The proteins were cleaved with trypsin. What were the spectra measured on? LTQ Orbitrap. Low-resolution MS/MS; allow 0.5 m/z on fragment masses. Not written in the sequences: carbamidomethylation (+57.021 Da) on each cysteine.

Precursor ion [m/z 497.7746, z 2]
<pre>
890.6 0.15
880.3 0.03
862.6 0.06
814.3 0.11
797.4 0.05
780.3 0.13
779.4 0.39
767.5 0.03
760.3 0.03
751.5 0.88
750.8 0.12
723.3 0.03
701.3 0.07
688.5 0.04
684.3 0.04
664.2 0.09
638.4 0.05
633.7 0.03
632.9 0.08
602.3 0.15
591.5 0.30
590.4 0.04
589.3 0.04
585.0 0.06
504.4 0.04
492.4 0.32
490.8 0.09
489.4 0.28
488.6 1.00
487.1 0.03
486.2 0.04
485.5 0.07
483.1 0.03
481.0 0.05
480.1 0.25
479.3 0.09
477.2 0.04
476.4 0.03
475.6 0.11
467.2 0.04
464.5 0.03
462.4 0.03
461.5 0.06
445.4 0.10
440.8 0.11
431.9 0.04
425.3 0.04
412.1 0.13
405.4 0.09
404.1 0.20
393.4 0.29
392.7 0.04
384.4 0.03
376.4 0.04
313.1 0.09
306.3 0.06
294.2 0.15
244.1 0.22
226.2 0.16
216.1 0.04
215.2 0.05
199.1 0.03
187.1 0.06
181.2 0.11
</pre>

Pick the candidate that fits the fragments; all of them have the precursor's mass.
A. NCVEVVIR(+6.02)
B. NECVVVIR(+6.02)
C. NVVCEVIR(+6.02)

B (NECVVVIR(+6.02)).

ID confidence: 99%
Fragment ions: 181.2: y1, 226.2: b2-H2O, 244.1: b2, 294.2: y2, 393.4: y3, 404.1: b3, 440.8: y7²⁺, 486.2: b4-NH3, 488.6: parent-H2O²⁺, 492.4: y4, 591.5: y5, 602.3: b5, 684.3: b6-NH3, 701.3: b6, 751.5: y6, 797.4: b7-NH3, 814.3: b7